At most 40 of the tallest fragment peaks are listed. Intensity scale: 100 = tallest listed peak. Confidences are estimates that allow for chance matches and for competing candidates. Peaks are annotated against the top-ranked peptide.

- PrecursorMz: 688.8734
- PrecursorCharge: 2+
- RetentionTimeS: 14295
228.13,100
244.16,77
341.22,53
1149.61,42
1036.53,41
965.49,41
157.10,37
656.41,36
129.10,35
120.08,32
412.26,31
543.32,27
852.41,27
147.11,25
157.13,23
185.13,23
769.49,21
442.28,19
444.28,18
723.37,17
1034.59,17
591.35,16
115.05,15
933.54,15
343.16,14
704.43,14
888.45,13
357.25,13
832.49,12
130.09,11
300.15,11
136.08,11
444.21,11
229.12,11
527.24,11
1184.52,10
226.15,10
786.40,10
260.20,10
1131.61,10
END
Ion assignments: 147.11: y1, 260.20: y2, 723.37: y6, 852.41: y7, 965.49: y8, 1036.53: y9, 1149.61: y10, 157.10: b1, 228.13: b2, 341.22: b3, 412.26: b4, 130.09: y1-NH3, 1131.61: y10-H2O, 129.10: a1, 157.13: int(AL-CO), 185.13: int(AL), 136.08: Imm-Y
Top hit: (carb)-LALALENEGYIK - confident
Mods: carbamylation on the N-terminus
Error: -1.8 ppm
Backbone bonds with an ion: 8 of 11

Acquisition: Sample organism: Homo sapiens. Experimental condition: material: cell line; strain: 59M. Protease for the digest: trypsin. Which fragmentation method? HCD.